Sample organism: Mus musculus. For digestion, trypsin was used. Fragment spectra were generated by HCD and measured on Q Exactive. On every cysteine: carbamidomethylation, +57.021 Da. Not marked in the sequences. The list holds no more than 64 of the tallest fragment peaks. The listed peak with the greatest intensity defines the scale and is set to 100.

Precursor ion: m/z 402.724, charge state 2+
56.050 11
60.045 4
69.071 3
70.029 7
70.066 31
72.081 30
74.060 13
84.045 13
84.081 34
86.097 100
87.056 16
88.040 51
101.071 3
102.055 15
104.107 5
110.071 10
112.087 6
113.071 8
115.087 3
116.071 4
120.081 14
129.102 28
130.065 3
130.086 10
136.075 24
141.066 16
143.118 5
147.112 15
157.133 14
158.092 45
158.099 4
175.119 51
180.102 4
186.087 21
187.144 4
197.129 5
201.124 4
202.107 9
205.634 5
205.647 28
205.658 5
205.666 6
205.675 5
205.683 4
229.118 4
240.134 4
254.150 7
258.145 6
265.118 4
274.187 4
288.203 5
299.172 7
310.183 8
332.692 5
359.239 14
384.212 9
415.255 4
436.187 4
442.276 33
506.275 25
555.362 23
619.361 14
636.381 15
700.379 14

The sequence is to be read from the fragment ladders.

With m/z 402.724 and charge 2+, the precursor has a neutral mass of 803.433 Da.

y ladder as read from the C-terminus, with water plus a proton (19.018) as the base:
y1 175.119: +156.101 = R
y2 288.203: +113.084 = L/I
y3 359.239: +71.036 = A
y4 506.275: +147.036 = M(+15.99)
y5 619.361: +113.086 = L/I
The whole peptide (MH+) lies 185.08 above the last y ion, matching perhaps A + N, or G + Q (order unknown)

In the b series, reading runs from the N-terminus and begins at a proton (1.007):
b2 186.087: +185.080 = perhaps A + N, or G + Q (order unknown)
b3 299.172: +113.085 = L/I

Result: {185.080}LM[+15.9949]ALR, incomplete where a mass is shown. L = Leu or Ile.

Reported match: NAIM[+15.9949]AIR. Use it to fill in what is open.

185.080 = NA (calculated 185.080)
Total: 803.432 Da calculated, 803.433 Da from the precursor.

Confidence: 98%
Ion assignments:
ion	m/z
imm L/I	86.097
a(1)	87.056
imm R-NH3	112.087
a(2)	158.092
y(1)	175.119
b(2)	186.087
y(2)	288.203
b(3)	299.172
y(5)++	310.183
y(3)	359.239
y(4)-CH4SO	442.276
y(4)	506.275
y(5)-CH4SO	555.362
y(5)	619.361